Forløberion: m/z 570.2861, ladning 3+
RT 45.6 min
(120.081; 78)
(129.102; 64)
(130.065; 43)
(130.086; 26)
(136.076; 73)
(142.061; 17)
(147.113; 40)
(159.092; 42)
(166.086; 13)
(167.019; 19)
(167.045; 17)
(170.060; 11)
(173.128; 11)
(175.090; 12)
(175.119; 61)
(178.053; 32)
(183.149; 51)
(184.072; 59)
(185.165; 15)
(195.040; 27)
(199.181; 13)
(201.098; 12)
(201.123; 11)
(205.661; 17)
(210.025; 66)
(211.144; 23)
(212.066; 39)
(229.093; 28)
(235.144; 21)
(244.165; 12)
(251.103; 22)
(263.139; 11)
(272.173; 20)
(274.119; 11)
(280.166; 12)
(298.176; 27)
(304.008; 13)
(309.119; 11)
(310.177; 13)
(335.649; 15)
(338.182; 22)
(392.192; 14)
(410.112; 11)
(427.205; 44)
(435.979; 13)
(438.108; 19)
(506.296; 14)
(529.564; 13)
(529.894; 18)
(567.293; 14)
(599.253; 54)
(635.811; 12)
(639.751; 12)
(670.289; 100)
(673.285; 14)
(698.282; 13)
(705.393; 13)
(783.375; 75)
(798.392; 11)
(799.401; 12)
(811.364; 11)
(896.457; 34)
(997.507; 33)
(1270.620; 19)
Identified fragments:
175.12 → y(1)
427.21 → y(3)
599.25 → y(5)
670.29 → y(6)
335.65 → y(6)++
783.38 → y(7)
392.19 → y(7)++
896.46 → y(8)
997.51 → y(9)
1270.62 → y(11)
635.81 → y(11)++
229.09 → b(2)
212.07 → b(2)-NH3
309.12 → b(3)-NH3
201.10 → a(2)
280.17 → int PLS-H2O
298.18 → int PLS
159.09 → immonium W
Peptide matches:
1. NNPLSWTIIAGDHDR (prob. 0.99)
Molecular formula: C74H113N23O24; Precursor error: +2.1 ppm; Share of listed intensity explained: 37%; Backbone bonds with an ion: 9 of 14; Source protein: Ovochymase-1 (OVCH1, Q7RTY7); Protein positions: 621-635; Neutral mass: 1707.836 Da

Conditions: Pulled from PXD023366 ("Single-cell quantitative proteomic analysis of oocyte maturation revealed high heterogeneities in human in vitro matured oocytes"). The sample was prepared from Homo sapiens. Single oocytes lysed in RapiGest, reduced with DTT, alkylated with iodoacetamide, digested with trypsin, desalted on StageTips; label-free LC-MS/MS on a Q Exactive HF. Recorded for this sample: material: oocyte (single cell); time: metaphase II; treatment: in vitro maturation. The proteins underwent trypsin digestion. Precursors were fragmented using HCD; instrument: Q Exactive HF.